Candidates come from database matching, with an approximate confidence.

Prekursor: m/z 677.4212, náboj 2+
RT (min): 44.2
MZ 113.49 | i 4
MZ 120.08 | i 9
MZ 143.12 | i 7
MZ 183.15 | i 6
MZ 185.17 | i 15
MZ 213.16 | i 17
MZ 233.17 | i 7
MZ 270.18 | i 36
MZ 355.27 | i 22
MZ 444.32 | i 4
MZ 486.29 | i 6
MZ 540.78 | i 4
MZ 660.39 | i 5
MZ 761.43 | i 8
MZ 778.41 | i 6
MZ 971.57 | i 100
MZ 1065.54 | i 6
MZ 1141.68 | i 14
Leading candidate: LVGIPLTVLSWR
Conf.: 90%
Theoretical neutral mass: 1352.8180 Da; Mass error: +7.3 ppm; Matched intensity: 73%; Source protein: Glycosyltransferase (C3Y92_19955, A0A4P6HTP5); Residues: 164-175; Measured neutral mass: 1352.828 Da; Residues the ladder does not order: L1-V2, P5-L6, V8-R12
Peaks accounted for: 185.17 [a(2)]; 213.16 [b(2)]; 270.18 [b(3)]; 486.29 [y(8) 2+]; 660.39 [y(5)]; 761.43 [y(6)]; 971.57 [y(8)]; 1141.68 [y(10)]

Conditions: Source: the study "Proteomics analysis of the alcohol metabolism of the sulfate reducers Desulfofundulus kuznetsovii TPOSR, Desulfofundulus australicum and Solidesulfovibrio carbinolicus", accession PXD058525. Sample conditions: material: cells; genotype: wild type; treatment: electron donor: ethanol; dose: 20 mM; medium: sulfate basal medium with cobalt and vitamin B12; time: mid-exponential phase. The protease here was trypsin. Fragmentation by HCD; spectra measured on Orbitrap Exploris 480.